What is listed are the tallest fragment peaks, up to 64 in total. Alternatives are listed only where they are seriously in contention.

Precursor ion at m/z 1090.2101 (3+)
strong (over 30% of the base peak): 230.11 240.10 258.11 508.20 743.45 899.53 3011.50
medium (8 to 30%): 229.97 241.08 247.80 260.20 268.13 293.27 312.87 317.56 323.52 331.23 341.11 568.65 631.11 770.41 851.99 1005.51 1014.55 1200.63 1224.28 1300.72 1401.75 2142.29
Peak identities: 260.20 = y(2) +LK, 331.23 = y(3) +A, 743.45 = y(7), 899.53 = y(9) +GV, 1014.55 = y(10) +D, 1200.63 = y(11) +W, 3011.50 = y(27), 258.11 = b(2) +QE, 240.10 = b(2)-H2O, 241.08 = b(2)-NH3, 230.11 = a(2)
Proposed sequence: QEPSTYNYSQLEKDGKTVWDGVANNLALK (very likely, 90%)
Chemical formula: C144H222N38O49
Precursor mass error: +1.1 ppm
Bonds covered: 7 of 28
Protein: EVE domain-containing protein (NVIE_027790, A0A060HUE9)
Residues: 12-40
Species: Nitrososphaera viennensis
Neutral mass: 3267.608 Da

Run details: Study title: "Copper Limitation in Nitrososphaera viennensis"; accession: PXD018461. Biological source: Nitrososphaera viennensis EN76. Sample conditions: strain: EN76; material: cells; treatment: copper limitation (TETA chelator); time: 13 days; extract: TRIzol protein extract. Proteins were subjected to digestion with trypsin. Acquisition instrument: Q Exactive Plus. Fragment peaks have been charge-reduced to 1+ wherever their charge could be determined.